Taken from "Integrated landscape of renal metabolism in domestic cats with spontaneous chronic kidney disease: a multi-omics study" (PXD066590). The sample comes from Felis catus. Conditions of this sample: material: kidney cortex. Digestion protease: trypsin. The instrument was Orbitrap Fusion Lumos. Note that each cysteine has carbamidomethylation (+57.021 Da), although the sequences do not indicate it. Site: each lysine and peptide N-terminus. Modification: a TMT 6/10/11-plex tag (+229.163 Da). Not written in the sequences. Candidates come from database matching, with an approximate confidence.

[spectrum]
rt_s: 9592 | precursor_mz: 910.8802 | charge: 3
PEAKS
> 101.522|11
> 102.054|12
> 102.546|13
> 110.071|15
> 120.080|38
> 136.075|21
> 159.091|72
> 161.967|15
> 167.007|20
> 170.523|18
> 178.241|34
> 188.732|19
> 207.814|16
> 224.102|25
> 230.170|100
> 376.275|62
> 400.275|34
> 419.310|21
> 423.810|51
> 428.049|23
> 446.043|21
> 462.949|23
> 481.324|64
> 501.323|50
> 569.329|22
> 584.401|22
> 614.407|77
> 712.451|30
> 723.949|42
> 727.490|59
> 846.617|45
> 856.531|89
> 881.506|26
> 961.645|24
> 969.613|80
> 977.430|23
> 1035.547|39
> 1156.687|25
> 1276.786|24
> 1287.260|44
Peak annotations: 376.28: y1 +K | 846.62: y3 +IK | 423.81: y3 2+ | 961.65: y4 +D | 481.32: y4 2+ | 1276.79: y7 +TVD | 723.95: y9 2+ +GL | 881.51: y11 2+ +WE | 400.28: b2 +GL | 501.32: b3 +T | 614.41: b4 +L | 727.49: b5 +I | 856.53: b6 +E | 969.61: b7 +L | 102.05: imm(E) | 159.09: imm(W) | 230.17: tag ion
Candidate: GLTLIELWEGLTVDDIKK (99%)
Modifications: only the fixed ones; Formula: C118[13C]12H215N24[15N]3O35; Error: +0.0 ppm; Share of listed intensity explained: 63%; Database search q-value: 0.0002; Neutral mass: 2729.619 Da; Residues the ladder does not order: G1-L2, W8-E9, G10-L11, T12-D14, I16-K17